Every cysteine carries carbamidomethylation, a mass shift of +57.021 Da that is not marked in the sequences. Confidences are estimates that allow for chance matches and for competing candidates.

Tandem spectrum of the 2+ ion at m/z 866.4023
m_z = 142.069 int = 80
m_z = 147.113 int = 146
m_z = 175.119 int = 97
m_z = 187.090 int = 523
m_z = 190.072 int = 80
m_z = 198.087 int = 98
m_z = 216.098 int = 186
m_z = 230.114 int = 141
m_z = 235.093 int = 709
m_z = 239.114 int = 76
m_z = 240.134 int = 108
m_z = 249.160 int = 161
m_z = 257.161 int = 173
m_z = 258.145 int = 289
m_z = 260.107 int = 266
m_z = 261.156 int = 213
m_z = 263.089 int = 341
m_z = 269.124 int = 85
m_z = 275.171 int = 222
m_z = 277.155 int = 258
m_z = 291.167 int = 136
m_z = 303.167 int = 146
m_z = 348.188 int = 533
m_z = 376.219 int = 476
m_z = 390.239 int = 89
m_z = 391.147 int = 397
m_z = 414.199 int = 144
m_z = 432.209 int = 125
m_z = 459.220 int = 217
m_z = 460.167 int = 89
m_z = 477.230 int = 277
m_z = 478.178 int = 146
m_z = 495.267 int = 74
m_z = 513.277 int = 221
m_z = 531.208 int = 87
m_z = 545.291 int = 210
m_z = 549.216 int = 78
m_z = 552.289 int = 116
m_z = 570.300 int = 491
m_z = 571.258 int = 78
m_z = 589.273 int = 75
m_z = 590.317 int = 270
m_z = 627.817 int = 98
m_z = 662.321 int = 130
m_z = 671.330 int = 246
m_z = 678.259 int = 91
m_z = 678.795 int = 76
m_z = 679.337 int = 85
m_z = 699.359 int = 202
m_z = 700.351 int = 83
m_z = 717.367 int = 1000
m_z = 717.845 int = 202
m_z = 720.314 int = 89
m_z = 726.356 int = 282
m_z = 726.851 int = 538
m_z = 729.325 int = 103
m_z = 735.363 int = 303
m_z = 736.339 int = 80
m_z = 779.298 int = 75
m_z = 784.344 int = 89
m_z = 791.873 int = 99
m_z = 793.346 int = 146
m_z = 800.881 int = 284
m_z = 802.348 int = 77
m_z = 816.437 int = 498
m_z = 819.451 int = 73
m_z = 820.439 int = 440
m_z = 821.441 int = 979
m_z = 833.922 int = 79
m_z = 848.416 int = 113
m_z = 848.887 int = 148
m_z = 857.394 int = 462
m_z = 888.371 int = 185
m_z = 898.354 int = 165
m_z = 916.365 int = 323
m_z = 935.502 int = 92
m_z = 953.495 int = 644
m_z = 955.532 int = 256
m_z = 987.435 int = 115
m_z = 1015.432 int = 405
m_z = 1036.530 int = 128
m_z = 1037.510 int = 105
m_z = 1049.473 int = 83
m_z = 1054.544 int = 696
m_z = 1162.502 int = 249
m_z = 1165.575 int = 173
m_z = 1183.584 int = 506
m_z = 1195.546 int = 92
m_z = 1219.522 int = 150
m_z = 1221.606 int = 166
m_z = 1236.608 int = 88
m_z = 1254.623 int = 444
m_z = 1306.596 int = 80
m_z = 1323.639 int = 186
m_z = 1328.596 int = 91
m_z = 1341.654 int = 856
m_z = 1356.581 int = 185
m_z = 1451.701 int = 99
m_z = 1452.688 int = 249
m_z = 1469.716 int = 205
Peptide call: MMQSAETHVFGHTQK 0.99
Monoisotopic mass: 1730.7869 Da
Matched intensity: 69%
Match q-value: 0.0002
Order taken from the database: none
What each peak is: y6 (717.367); y12 (1341.654); a2 (235.093); y9 (1054.544); y8 (953.495); y13-NH3++ (726.851); y10 (1183.584); y7 (816.437); y5 (570.300); y3 (376.219); precursor-H2O++ (857.394); y11 (1254.623); b9 (1015.432); b3 (391.147); b2 (263.089); b8 (916.365); y13++ (735.363); y2-NH3 (258.145); y14++ (800.881); y13-H2O++ (726.356); MQ internal (260.107); y13-NH3 (1452.688); b10 (1162.502); y12++ (671.330); y2 (275.171); y4 (513.277); y13 (1469.716); y6-H2O (699.359); QS internal (216.098); y12-H2O (1323.639); b12 (1356.581); a8 (888.371); y10-H2O (1165.575); y2-H2O (257.161); b8-H2O (898.354); b11 (1219.522); b4 (478.178); b14++ (793.346); y1 (147.113); TQ internal (230.114); y12-H2O++ (662.321); y9-H2O (1036.530); y5-H2O (552.289); a9 (987.435); y9-NH3 (1037.510); b13++ (729.325); y14-H2O++ (791.873); y13-H2O (1451.701); QS-H2O internal (198.087); y11++ (627.817); b6 (678.259); a12 (1328.596); b14-H2O++ (784.344); b4-H2O (460.167); b13-H2O++ (720.314); y11-H2O (1236.608); b5-H2O (531.208); b5 (549.216); TH internal (239.114); b12++ (678.795); y4-H2O (495.267)

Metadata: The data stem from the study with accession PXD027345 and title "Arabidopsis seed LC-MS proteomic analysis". Origin (species): Arabidopsis thaliana. Recorded for this sample: strain: Columbia-0; material: germinating seeds; genotype: wild type; extract: total protein, chloroform/methanol precipitation, tryptic digest. The peptides come from proteins digested with trypsin. Precursors were fragmented using HCD; instrument: Q Exactive HF.